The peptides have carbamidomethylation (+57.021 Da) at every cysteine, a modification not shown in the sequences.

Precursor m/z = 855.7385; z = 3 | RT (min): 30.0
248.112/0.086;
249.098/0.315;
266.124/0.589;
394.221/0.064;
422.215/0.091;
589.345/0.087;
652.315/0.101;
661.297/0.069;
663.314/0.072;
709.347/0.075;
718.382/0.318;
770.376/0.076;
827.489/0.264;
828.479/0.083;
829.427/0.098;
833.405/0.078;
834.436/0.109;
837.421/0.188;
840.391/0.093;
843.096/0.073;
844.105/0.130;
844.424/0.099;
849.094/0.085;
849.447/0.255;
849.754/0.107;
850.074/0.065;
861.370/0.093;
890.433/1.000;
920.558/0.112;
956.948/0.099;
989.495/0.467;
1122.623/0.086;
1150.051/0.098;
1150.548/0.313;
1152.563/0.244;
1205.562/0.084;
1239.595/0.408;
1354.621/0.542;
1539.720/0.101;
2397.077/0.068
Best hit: HQGVMVGMGLKDCYVGDEAQSKR
Chance of being right: 99%
Elemental formula: C106H173N33O35S3; Theoretical neutral mass: 2564.1934 Da; Explained intensity: 55%; Backbone bonds with an ion: 11 of 22; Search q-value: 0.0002; Protein: Actin (DPMN_090914, A0A9D4L0N4); Observed mass: 2564.194 Da; Residues whose order the peaks leave open: H1-Q2, G3-V4, M5-V6, G9-C13, A19-R23
Peak identities:
248.112 → b_2-H2O
249.098 → b_2-NH3
266.124 → b_2
394.221 → a_4
422.215 → b_4
589.345 → y_5
652.315 → b_6
709.347 → b_7
718.382 → y_6
833.405 → y_7
840.391 → b_8
850.074 → p-NH3³⁺
890.433 → y_8
989.495 → y_9
1150.548 → y_21²⁺
1152.563 → y_10
1205.562 → y_22-H2O²⁺

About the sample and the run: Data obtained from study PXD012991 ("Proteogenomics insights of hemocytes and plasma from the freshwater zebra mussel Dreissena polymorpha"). The sample was taken from Dreissena polymorpha. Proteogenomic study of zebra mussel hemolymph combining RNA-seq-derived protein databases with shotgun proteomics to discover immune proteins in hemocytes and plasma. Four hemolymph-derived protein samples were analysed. enzyme=trypsin. Spectra were acquired on Q Exactive.